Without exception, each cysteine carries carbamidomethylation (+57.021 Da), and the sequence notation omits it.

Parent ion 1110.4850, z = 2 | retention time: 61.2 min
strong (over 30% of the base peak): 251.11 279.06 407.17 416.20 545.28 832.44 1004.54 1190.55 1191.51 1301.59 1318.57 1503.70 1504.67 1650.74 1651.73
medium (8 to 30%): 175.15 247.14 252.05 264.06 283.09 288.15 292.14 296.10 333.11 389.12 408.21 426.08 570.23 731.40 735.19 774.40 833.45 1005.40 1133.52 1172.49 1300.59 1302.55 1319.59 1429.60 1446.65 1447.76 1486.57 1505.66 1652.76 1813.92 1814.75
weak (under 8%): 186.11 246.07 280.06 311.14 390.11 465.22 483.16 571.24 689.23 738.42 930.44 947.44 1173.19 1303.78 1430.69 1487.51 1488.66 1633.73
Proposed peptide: DYQYFGQQGEGDTWEQLR - high
Mods: none | Formula: C98H134N26O34 | Intensity explained: 85% | Order not fixed by the main ion series: D1-Y2
Peak assignments: [(175.15, "y1 +R"), (288.15, "y2 +L"), (416.20, "y3 +Q"), (545.28, "y4 +E"), (731.40, "y5 +W"), (832.44, "y6 +T"), (947.44, "y7 +D"), (1004.54, "y8 +G"), (1133.52, "y9 +E"), (1190.55, "y10 +G"), (1318.57, "y11 +Q"), (1446.65, "y12 +Q"), (1503.70, "y13 +G"), (1650.74, "y14 +F"), (1813.92, "y15 +Y"), (279.06, "b2 +DY"), (407.17, "b3 +Q"), (570.23, "b4 +Y"), (774.40, "b6 +FG"), (930.44, "y7-NH3"), (1172.49, "y10-H2O"), (1300.59, "y11-H2O"), (1301.59, "y11-NH3"), (1429.60, "y12-NH3"), (1486.57, "y13-NH3"), (1633.73, "y14-NH3"), (389.12, "b3-H2O"), (251.11, "a2"), (689.23, "a5"), (408.21, "b3 isotope"), (571.24, "b4 isotope"), (833.45, "y6 isotope"), (1005.40, "y8 isotope"), (1191.51, "y10 isotope"), (1302.55, "y11-NH3 isotope"), (1319.59, "y11 isotope"), (1430.69, "y12-NH3 isotope"), (1447.76, "y12 isotope"), (1487.51, "y13-NH3 isotope"), (1504.67, "y13 isotope"), (1651.73, "y14 isotope")]

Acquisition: Digestion was done with trypsin. Frag. method: HCD. Fragments were measured at unit resolution, so match them within 0.5 m/z.